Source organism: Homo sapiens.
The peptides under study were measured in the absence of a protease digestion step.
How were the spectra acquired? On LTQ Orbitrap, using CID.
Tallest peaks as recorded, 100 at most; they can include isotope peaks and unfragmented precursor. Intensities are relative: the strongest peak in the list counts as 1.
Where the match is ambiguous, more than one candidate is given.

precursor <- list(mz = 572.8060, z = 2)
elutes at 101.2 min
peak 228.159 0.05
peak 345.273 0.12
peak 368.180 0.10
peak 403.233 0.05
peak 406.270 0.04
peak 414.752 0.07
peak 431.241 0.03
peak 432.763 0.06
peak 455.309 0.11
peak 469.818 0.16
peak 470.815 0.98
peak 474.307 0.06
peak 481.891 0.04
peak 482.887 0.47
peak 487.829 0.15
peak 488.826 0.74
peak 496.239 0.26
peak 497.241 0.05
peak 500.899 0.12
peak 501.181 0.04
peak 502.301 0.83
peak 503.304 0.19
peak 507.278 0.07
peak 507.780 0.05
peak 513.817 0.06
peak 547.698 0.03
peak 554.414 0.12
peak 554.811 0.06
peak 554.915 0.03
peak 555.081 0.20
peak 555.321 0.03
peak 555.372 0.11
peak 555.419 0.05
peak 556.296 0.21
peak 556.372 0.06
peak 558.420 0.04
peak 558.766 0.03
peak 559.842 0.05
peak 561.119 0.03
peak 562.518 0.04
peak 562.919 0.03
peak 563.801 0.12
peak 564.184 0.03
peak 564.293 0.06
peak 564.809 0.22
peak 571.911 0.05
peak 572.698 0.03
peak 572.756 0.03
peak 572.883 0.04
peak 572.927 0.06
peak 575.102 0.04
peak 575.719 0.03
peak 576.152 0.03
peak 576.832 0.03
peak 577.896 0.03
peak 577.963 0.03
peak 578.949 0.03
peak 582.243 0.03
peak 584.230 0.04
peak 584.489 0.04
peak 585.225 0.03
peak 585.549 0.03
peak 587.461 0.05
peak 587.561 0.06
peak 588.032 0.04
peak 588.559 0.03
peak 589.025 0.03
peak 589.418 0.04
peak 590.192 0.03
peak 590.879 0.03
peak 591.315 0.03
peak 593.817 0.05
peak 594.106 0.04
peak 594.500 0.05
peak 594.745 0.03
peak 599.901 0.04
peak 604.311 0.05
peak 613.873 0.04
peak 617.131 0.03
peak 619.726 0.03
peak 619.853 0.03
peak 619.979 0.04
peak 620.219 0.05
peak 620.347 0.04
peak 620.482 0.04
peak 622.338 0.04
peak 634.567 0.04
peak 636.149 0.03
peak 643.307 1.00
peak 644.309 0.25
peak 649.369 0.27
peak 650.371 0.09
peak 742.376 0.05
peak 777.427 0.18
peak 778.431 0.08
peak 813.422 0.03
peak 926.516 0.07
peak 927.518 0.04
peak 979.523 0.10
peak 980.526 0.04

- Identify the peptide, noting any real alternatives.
  ALFAVFQTTF
Estimated probability: 0.99
Could also be: none in contention

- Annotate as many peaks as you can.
  368.180 is y3, 496.239 is y4, 643.307 is y5, 742.376 is y6, 403.233 is b4, 502.301 is b5, 649.369 is b6, 777.427 is b7, 979.523 is b9, 474.307 is a5, 563.801 is precursor-H2O++, 564.293 is precursor-NH3++, 497.241 is y4 13C, 503.304 is b5 13C, 644.309 is y5 13C, 650.371 is b6 13C, 778.431 is b7 13C, 980.526 is b9 13C

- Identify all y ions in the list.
  y3, y4, y5 and y6.

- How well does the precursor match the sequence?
  The deviation from the calculated m/z of 572.8055 is +0.9 ppm.

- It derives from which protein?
  Oncostatin-M-specific receptor subunit beta (OSMR, Q99650), residues 2 to 11.